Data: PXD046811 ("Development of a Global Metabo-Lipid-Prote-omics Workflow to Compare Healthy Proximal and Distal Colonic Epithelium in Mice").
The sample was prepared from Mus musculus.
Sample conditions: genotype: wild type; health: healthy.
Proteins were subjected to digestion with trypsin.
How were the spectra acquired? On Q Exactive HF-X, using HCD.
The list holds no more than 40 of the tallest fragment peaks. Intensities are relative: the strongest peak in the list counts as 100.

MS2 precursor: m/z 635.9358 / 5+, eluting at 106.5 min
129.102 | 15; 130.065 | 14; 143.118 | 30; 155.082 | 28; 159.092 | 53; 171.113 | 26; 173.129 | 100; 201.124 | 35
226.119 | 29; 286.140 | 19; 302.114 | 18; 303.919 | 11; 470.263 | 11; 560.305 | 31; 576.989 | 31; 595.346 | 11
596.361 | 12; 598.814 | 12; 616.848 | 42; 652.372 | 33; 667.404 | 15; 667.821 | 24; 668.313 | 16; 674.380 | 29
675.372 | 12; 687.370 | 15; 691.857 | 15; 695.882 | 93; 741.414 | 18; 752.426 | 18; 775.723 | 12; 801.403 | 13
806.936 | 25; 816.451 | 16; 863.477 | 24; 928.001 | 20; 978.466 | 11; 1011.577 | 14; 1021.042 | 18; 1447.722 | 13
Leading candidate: VADALANAAGHLDDLPGALSALSDLHAHK(+43.01)LR (40%)
Precursor neutral mass: 3174.643 Da
Peak annotations:
596.361: y4
667.404: y5
560.305: y9 2+
616.848: y10 2+
652.372: y11 2+
695.882: y12 2+
752.426: y13 2+
816.451: y15 2+
576.989: y16 3+
171.113: b2
286.140: b3
470.263: b5
667.821: b14 2+
1447.722: b15
801.403: b17 2+
687.370: y12-NH3 2+
143.118: a2
155.082: int(PG)
173.129: int(LS-CO)
201.124: int(LS)
226.119: int(PGA)